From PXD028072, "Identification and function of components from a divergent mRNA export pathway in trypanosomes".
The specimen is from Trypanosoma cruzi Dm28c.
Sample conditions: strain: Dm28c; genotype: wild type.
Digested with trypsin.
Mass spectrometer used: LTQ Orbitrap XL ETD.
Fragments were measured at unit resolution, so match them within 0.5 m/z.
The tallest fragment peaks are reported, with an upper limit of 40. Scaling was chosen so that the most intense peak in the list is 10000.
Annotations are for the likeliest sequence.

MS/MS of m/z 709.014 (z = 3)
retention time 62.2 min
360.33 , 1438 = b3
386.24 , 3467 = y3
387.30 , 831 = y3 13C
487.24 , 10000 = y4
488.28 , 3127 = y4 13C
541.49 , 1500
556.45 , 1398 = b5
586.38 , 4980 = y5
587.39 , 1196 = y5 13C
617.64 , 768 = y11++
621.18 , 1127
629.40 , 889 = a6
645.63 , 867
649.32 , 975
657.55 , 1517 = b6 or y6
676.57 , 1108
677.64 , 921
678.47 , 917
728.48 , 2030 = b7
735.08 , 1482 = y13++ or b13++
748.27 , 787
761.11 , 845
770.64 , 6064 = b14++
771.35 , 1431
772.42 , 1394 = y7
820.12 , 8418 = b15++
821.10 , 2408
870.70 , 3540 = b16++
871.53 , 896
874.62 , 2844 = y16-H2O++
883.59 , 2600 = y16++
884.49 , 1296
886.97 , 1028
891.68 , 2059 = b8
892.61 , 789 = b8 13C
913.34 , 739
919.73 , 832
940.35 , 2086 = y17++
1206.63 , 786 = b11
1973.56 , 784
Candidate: FVLPVTAYDEAM(ox)DAVTPNR
Probability correct: 99%
Mods: oxidation on M12
Calculated mass: 2124.0198 Da
Intensity explained: 78%
Backbone bonds with an ion: 10 of 18
From protein: Phosphotransferase (TCDM_04644, V5BQ43)
Residues: 279-297
Protein's organism: Trypanosoma cruzi
Observed mass: 2124.020 Da
Residues whose order the peaks leave open: F1-V2, P4-V5, T6-A7, D9-A11, D13-A14, P17-R19